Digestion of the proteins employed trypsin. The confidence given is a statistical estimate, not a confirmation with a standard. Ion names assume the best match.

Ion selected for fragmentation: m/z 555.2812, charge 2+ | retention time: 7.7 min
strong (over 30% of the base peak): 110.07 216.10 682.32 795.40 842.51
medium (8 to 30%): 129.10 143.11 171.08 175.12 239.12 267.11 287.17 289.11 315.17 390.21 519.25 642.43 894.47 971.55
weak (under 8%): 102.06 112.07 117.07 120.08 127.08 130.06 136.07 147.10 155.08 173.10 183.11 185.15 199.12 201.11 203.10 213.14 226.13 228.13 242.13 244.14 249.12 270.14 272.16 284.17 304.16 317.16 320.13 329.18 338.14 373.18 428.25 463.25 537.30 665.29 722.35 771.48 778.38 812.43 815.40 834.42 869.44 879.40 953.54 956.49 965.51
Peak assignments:
175.12 → y1 +R
390.21 → y3 +NT
519.25 → y4 +E
682.32 → y5 +Y
795.40 → y6 +L
894.47 → y7 +V
965.51 → y8 +A
216.10 → b3 +SGA
315.17 → b4 +V
428.25 → b5 +L
373.18 → y3-NH3
665.29 → y5-NH3
778.38 → y6-NH3
117.07 → a2
287.17 → a4
228.13 → internal-GAV
102.06 → immonium E
136.07 → immonium Y
Peptide: SGAVLYENTR
P(correct): 99%
Chemical formula: C47H76N14O17
Calculated monoisotopic mass: 1108.5513 Da
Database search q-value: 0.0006
Observed mass: 1108.548 Da
Likely co-fragmented peptide: HEAEGVVIVR (2+), giving b2 267.11, b3 338.14, y6 642.43, b7 722.35, y7 771.48, y8 842.51, y9 971.55